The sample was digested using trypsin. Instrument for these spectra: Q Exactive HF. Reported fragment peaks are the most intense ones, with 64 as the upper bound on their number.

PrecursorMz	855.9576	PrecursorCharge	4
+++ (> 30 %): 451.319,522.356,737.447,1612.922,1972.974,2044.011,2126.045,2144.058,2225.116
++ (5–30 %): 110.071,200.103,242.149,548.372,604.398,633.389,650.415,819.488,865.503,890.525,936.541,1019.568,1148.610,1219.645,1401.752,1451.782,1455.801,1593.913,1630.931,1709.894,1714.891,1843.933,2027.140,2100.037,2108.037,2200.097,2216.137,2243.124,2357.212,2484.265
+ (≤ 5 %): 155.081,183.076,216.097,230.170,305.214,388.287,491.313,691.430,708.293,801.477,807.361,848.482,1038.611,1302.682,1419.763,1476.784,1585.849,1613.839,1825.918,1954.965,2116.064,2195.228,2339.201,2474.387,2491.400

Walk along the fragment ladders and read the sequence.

Precursor m/z 855.9576 at 4+ works out to 3419.801 Da neutral mass.

Start at 19.018 (water plus a proton) and follow the y series from the C-terminus:
y1 451.319: +432.301 = K(+304.21)
y2 522.356: +71.037 = A
y3 650.415: +128.059 = Q
y4 737.447: +87.032 = S
y5 865.503: +128.056 = Q
y6 936.541: +71.038 = A
What is left from the last y ion to MH+: 2484.27 = unidentified residues

b ladder, starting at 1.007 for a proton, read from the N-terminus:
b(n) 491.313: +490.306 = perhaps W, or S + V, after taking off the terminal +304.21 (order unknown)
b(n) 604.398: +113.085 = L/I
b(n) 691.430: +87.032 = S
b(n) 819.488: +128.058 = Q
b(n) 890.525: +71.037 = A
b(n) 1019.568: +129.043 = E
b(n) 1148.610: +129.042 = E
b(n) 1219.645: +71.035 = A
b(n) 1419.763: +200.118 = perhaps L/I + S, or T + V (order unknown)
b(n) 1476.784: +57.021 = G
b(n) 1613.839: +137.055 = H
b(n) 1714.891: +101.052 = T
b(n) 1843.933: +129.042 = E
b(n) 1972.974: +129.041 = E
b(n) 2044.011: +71.037 = A
b(n) 2357.212: +313.201 = unidentified residues

Joining the ladders at b 2357.212 and y 936.541: 128.06 = Q

Reading, N- to C-terminus: (490.306 Da)LSQAEEA(200.118 Da)GHTEEA(313.201 Da)QAQSQAK[TMTpro] (unresolved stretches are given as masses). L = Leu or Ile.

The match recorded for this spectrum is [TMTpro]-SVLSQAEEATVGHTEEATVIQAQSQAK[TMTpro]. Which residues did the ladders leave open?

- [TMTpro]-SV: calculated 490.308, observed 490.306
- TV: calculated 200.116, observed 200.118
- TVI: calculated 313.200, observed 313.201
Peptide mass: 3419.803 Da (calculated).

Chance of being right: 99%
Labelled peaks:
m/z 110.07: imm. H
m/z 200.10: int. QA
m/z 216.10: int. SQ
m/z 242.15: int. IQ
m/z 305.21: intact tag
m/z 451.32: y1
m/z 491.31: b2
m/z 522.36: y2
m/z 604.40: b3
m/z 633.39: y3-NH3
m/z 650.42: y3
m/z 691.43: b4
m/z 737.45: y4
m/z 801.48: b5-H2O
m/z 819.49: b5
m/z 848.48: y5-NH3
m/z 865.50: y5
m/z 890.53: b6
m/z 936.54: y6
m/z 1019.57: b7
m/z 1148.61: b8
m/z 1219.65: b9
m/z 1302.68: b10-H2O
m/z 1401.75: b11-H2O
m/z 1419.76: b11
m/z 1476.78: b12
m/z 1585.85: a13
m/z 1613.84: b13
m/z 1714.89: b14
m/z 1825.92: b15-H2O
m/z 1843.93: b15
m/z 1954.97: b16-H2O
m/z 1972.97: b16
m/z 2044.01: b17
m/z 2339.20: b20-H2O
m/z 2357.21: b20